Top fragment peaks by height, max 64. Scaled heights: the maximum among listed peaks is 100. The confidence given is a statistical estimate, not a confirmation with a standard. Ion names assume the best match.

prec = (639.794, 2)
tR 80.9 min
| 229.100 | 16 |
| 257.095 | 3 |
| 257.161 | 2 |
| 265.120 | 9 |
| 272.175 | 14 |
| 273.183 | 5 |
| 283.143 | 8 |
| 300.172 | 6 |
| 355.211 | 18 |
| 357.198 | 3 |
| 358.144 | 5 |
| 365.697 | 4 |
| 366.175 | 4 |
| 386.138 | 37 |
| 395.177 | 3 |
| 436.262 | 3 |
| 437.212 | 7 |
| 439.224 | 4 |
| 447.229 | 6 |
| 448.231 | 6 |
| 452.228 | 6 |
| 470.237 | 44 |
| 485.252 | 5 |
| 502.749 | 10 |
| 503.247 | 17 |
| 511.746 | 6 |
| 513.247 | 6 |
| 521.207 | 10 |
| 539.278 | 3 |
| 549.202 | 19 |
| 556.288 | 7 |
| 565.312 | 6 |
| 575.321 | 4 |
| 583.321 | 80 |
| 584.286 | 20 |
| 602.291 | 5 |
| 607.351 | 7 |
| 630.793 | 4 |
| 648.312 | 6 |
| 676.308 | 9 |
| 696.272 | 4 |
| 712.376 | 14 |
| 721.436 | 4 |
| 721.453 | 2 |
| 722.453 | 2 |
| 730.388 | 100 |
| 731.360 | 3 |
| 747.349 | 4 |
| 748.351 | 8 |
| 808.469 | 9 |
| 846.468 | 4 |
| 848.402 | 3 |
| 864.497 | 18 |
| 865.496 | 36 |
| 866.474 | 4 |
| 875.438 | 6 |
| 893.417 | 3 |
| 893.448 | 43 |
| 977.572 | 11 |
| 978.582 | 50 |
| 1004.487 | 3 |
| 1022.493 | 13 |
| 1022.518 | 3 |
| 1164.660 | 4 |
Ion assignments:
355.211	y3
470.237	y4
583.321	y5
730.388	y6
365.697	y6²⁺
893.448	y7
447.229	y7²⁺
1022.493	y8
511.746	y8²⁺
257.095	b2
386.138	b3
549.202	b4
696.272	b5
452.228	y4-H2O
565.312	y5-H2O
712.376	y6-H2O
875.438	y7-H2O
1004.487	y8-H2O
502.749	y8-H2O²⁺
229.100	a2
358.144	a3
521.207	a4
630.793	prec-H2O²⁺
366.175	internal LDH
437.212	internal LDHA
513.247	internal FLDH
Best hit: C[Pyro-carbamidomethyl]IEYFLDHAK
Reliability: 70%
Not ruled out: anything else (30%)
Neutral mass: 1277.573 Da

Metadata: The sample was sourced from Adineta vaga. Peptides were generated by digestion with trypsin. Instrument for these spectra: timsTOF Pro.